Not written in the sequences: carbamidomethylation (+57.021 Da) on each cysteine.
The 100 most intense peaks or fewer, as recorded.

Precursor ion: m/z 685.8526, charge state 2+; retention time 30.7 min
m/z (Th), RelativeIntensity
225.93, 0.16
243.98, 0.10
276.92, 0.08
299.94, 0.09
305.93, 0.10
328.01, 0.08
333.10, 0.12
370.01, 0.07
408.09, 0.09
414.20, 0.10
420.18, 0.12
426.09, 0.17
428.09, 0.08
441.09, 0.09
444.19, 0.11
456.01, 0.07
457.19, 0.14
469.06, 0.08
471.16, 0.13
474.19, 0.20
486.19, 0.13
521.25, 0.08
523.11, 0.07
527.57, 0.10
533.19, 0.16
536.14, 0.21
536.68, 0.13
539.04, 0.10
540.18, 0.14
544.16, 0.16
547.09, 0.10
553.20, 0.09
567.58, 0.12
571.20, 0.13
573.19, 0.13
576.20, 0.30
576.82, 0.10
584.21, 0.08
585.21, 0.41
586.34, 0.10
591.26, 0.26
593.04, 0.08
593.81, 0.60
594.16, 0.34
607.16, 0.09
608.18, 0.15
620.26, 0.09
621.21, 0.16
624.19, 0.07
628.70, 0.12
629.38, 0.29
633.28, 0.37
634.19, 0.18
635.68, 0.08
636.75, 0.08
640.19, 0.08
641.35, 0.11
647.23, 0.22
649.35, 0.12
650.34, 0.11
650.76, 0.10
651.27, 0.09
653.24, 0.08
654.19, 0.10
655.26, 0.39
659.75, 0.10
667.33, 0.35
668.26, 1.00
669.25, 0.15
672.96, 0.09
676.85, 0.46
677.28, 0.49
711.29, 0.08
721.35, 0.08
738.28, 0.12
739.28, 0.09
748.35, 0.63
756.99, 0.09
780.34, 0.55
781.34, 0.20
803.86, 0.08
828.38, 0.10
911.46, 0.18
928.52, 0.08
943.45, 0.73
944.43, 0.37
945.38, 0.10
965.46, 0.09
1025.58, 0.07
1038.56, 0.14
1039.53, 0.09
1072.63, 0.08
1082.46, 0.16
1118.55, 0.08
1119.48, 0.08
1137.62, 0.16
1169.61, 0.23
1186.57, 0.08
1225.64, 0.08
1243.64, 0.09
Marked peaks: 333.10 (y3); 576.20 (y5); 633.28 (y6); 780.34 (y7); 943.45 (y8); 1186.57 (y10); 593.81 (y10++); 629.38 (y11++); 428.09 (b4); 591.26 (b5); 738.28 (b6); 573.19 (b5-H2O); 721.35 (b6-NH3); 677.28 (precursor-H2O++); 634.19 (y6 isotope); 781.34 (y7 isotope); 944.43 (y8 isotope)
Sequence: IADKYFGQDVSK (very high)
Mods: none | Calculated mass: 1369.6878 Da | Mass error: +2.1 ppm | Matched intensity: 29% | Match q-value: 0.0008 | Order taken from the database: D3-K4, Q8-D9, V10-K12

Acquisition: The sample is from Rhizobium cf. leguminosarum. Experimental condition: material: whole cell lysate; treatment: sulfoquinovose. The peptides come from proteins digested with trypsin. Data were collected with CID fragmentation on LTQ Orbitrap Elite. Fragment m/z values are accurate only to about 0.5.